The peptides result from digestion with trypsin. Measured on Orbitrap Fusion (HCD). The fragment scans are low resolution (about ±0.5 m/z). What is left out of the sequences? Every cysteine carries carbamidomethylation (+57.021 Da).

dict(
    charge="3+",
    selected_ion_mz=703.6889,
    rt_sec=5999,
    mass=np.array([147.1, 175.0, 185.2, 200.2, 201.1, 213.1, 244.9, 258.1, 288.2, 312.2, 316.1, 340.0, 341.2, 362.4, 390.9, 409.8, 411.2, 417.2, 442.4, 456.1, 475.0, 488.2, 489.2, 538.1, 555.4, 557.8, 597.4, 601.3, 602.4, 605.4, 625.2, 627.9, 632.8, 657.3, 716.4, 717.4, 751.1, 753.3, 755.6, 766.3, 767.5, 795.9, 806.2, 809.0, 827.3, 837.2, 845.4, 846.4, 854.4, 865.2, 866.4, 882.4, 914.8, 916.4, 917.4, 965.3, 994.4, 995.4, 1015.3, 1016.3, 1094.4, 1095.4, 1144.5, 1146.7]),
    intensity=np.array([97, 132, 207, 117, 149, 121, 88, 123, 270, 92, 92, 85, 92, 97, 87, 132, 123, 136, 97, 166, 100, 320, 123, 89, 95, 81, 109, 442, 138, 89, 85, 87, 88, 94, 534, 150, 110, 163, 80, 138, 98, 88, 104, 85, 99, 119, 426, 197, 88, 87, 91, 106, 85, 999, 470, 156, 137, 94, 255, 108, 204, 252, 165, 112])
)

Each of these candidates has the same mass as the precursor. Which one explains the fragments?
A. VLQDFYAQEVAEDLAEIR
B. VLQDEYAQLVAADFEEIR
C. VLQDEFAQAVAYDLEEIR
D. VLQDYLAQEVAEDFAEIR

A; VLQDFYAQEVAEDLAEIR.

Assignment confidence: near certain
Fragment assignments: y1 at 175.0 | y2 at 288.2 | y3 at 417.2 | y4 at 488.2 | y5 at 601.3 | y6 at 716.4 | y7 at 845.4 | y8 at 916.4 | y10 at 1144.5 | b2 at 213.1 | b3 at 341.2 | b6 at 766.3 | b9 at 1094.4 | b10++ at 597.4 | b11++ at 632.8 | a2 at 185.2 | y14++ or y7-H2O at 827.3 | y4 iso1 at 489.2 | y5 iso1 at 602.4 | y6 iso1 at 717.4 | y7 iso1 at 846.4 | y8 iso1 at 917.4